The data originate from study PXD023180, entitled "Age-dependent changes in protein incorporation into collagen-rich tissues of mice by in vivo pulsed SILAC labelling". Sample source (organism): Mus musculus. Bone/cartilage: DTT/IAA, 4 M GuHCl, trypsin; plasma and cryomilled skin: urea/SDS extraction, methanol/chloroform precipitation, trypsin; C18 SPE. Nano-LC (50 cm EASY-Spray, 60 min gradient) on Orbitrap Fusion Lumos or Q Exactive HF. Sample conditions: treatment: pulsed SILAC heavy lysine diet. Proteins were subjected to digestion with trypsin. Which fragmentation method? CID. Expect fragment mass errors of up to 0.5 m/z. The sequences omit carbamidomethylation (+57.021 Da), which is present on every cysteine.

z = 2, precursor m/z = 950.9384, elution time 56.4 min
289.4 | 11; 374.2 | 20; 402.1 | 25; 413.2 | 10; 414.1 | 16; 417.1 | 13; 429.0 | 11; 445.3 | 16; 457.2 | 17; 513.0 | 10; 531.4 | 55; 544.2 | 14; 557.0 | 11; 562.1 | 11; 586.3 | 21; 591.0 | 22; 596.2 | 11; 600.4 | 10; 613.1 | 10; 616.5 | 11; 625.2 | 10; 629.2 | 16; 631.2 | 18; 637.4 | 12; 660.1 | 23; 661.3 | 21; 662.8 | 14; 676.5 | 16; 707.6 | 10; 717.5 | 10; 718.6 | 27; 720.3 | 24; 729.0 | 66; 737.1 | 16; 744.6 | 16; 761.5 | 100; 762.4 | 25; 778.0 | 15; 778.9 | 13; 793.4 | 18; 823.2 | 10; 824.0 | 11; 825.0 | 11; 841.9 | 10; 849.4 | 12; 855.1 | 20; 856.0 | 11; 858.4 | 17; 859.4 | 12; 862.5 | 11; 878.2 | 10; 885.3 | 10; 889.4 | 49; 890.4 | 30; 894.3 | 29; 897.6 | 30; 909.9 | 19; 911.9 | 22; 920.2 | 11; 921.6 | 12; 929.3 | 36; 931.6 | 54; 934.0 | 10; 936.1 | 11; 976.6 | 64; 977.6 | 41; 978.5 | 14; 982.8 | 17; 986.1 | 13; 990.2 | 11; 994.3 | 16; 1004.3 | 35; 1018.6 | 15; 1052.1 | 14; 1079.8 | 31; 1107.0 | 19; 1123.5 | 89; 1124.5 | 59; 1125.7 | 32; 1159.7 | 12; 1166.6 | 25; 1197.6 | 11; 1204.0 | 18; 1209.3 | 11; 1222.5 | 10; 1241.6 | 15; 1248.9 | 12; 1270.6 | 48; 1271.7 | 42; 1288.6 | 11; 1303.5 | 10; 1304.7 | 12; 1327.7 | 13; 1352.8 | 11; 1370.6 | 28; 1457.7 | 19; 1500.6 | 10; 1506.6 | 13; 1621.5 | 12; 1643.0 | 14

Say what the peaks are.
y3+ (402.1), y4+ (531.4), y6+ (761.5), y7+ (889.4), y8+ (976.6), y9+ (1123.5), y10+ (1270.6), y11++ (729.0), y12++ (793.4), b5+ (631.2), b10+ (1241.6), b11+ (1370.6), b5-H2O+ (613.1), b8-H2O+ (994.3), a4+ (417.1), b4+ or y7++ (445.3), y6+ isotope (762.4), y7+ isotope (890.4), y8+ isotope (977.6), y9+ isotope (1124.5), y10+ isotope (1271.7)

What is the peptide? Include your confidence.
{"DAEEWFFSKTEELNR": "99%"}

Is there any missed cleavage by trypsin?
1 altogether: after K9.

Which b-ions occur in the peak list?
b5, b10 and b11.

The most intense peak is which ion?
Peak m/z 761.5 -> y6+: the last 6 residues (TEELNR), charge 1+.